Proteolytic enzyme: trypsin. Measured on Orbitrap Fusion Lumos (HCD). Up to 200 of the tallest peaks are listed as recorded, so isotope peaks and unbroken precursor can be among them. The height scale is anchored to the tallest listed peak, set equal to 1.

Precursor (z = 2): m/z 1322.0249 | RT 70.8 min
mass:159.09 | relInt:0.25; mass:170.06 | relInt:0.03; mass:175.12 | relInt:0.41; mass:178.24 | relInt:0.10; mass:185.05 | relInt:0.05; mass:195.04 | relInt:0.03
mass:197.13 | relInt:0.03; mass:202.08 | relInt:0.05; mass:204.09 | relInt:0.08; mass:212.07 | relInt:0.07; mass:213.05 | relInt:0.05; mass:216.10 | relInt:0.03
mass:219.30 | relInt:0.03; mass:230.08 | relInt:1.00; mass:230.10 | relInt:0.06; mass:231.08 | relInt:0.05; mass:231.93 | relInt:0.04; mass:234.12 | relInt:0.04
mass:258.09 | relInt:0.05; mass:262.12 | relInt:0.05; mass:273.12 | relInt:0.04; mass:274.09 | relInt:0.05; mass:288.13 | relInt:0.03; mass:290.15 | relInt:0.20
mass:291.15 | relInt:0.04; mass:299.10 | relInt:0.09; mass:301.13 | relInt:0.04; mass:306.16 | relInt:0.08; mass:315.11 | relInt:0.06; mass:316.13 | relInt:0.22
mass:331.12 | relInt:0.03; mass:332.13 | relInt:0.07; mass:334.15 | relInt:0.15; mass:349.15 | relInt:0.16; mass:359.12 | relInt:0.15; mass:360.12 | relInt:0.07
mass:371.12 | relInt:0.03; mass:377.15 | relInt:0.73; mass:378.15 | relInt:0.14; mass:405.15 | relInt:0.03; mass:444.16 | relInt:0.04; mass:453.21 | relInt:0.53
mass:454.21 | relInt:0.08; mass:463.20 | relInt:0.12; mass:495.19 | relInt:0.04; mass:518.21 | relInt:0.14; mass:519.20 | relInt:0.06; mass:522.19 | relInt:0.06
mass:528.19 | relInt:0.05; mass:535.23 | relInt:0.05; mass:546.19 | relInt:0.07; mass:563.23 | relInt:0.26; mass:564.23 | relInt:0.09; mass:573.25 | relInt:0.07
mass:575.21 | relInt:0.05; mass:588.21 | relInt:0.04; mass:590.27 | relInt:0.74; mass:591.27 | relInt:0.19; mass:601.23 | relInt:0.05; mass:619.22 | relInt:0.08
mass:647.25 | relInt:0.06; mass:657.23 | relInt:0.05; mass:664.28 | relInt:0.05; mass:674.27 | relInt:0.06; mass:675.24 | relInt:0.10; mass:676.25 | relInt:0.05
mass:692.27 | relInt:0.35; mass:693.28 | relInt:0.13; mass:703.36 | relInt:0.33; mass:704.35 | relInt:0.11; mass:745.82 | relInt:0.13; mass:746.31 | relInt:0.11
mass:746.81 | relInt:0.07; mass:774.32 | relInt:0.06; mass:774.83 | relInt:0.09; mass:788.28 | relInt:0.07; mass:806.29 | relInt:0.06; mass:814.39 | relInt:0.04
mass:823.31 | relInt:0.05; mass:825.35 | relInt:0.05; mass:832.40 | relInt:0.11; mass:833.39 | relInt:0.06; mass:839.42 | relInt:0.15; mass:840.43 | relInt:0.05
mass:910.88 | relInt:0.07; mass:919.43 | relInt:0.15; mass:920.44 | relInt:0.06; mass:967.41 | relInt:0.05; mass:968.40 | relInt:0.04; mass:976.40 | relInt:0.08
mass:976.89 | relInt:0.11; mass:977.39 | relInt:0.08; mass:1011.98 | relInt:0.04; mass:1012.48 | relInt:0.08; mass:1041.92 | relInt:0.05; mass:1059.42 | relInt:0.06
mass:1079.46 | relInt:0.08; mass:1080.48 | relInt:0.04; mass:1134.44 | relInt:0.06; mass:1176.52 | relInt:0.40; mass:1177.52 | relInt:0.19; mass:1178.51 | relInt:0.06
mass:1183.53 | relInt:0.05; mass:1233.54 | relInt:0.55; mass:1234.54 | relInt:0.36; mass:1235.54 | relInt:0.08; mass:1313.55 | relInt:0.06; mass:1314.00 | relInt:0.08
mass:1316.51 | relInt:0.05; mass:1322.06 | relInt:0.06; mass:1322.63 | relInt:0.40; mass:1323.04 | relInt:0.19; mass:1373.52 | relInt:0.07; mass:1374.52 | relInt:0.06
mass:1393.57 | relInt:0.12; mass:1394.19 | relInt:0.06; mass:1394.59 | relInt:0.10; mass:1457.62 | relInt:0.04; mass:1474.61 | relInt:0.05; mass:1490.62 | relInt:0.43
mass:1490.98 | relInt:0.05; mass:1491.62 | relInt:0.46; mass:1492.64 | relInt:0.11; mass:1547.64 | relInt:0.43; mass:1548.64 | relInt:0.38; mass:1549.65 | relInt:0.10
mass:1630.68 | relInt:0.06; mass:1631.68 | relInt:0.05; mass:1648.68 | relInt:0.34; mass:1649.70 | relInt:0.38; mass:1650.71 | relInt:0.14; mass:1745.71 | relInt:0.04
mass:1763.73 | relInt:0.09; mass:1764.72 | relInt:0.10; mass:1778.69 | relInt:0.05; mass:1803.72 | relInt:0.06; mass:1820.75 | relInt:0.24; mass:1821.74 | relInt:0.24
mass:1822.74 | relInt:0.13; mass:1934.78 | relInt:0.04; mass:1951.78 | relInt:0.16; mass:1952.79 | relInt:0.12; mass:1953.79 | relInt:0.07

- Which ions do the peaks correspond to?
  159.09	imm. W
175.12	y1
202.08	a2
212.07	b2-H2O
213.05	b2-NH3
230.08	b2
231.08	b2+i
234.12	internal NF-CO
262.12	internal NF
273.12	y2-NH3
288.13	internal WE-CO
290.15	y2
291.15	y2+i
301.13	internal HY
306.16	internal FW-CO
315.11	internal GPC(cam)
316.13	internal WE
334.15	internal FW
349.15	a3
377.15	b3
378.15	b3+i
405.15	internal MGDT
453.21	y3
454.21	y3+i
463.20	internal FWE
563.23	b4
564.23	b4+i
573.25	y4-NH3
590.27	y4
591.27	y4+i
664.28	a5
674.27	b5-H2O
675.24	b5-NH3
676.25	b5-NH3+i
692.27	b5
693.28	b5+i
703.36	y5
704.35	y5+i
745.82	y12^2
806.29	b6-NH3
814.39	y6-H2O
823.31	b6
832.40	y6
833.39	y6+i
910.88	y16^2
919.43	y7
920.44	y7+i
976.40	y17^2
976.89	y17^2+i
977.39	y17^2+2i
1079.46	y8
1176.52	y9
1177.52	y9+i
1178.51	y9+2i
1233.54	y10
1234.54	y10+i
1235.54	y10+2i
1393.57	y11
1490.62	y12
1491.62	y12+i
1492.64	y12+2i
1547.64	y13
1548.64	y13+i
1549.65	y13+2i
1630.68	y14-H2O
1631.68	y14-H2O+i
1648.68	y14
1649.70	y14+i
1650.71	y14+2i
1745.71	y15-H2O
1763.73	y15
1764.72	y15+i
1803.72	y16-NH3
1820.75	y16
1821.74	y16+i
1822.74	y16+2i
1951.78	y17
1952.79	y17+i
1953.79	y17+2i

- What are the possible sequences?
  DNFWEMGDTGPC(cam)GPC(cam)SEIHYDR 99%

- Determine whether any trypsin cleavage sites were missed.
  It has none.

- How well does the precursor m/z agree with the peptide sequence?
  The theoretical value, m/z 1322.0203, yields a relative error of +3.5 ppm.

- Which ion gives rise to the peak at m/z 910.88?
  m/z 910.88 = y16^2; the last 16 residues (GDTGPCGPCSEIHYDR), charge 2+.

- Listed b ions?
  b2, b3, b4, b5 and b6.